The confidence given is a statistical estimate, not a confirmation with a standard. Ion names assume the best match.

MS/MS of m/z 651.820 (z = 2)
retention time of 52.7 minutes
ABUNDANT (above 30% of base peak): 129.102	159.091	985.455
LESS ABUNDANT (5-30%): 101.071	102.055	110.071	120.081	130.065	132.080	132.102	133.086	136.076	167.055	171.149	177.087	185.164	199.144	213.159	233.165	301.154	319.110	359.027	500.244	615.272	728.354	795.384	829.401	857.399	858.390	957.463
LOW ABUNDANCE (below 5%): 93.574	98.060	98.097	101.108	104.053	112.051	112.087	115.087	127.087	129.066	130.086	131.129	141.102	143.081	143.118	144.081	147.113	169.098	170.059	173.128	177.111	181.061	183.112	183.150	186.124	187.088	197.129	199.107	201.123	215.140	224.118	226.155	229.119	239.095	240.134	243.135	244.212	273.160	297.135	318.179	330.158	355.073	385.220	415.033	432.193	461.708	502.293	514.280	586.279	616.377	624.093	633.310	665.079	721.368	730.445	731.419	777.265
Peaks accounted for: y1 +I at 132.102 | y2 +W at 318.179 | b3 +REV at 385.220 | b4 +D at 500.244 | b5 +D at 615.272 | b6 +L at 728.354 | b7 +E at 857.399 | b8 +Q at 985.455 | b9^2+ +W at 586.279 | a7 at 829.401 | a8 at 957.463 | imm. Q at 101.071 | imm. E at 102.055 | imm. R-17 at 112.087 | imm. W at 159.091
Ranked matches: {"REVDDLEQWI": "99%"}
Modified residues: none
Formula: C57H87N15O20
Monoisotopic mass: 1301.6252 Da
Cleavages seen: 7 of 9
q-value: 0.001
Protein match: Spectrin beta chain, non-erythrocytic 1 (SPTBN1, Q01082)
Observed mass: 1301.625 Da
Residues whose order the peaks leave open: R1-V3

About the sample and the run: The sample under study is from Homo sapiens. Conditions of this sample: material: kidney tumour tissue; clinical group: renal cell carcinoma; extract: HLA class I immunopeptides (W6/32 immunoprecipitation); fraction: 7. No protease digestion was performed before the peptides were measured. What were the spectra measured on? Q Exactive HF.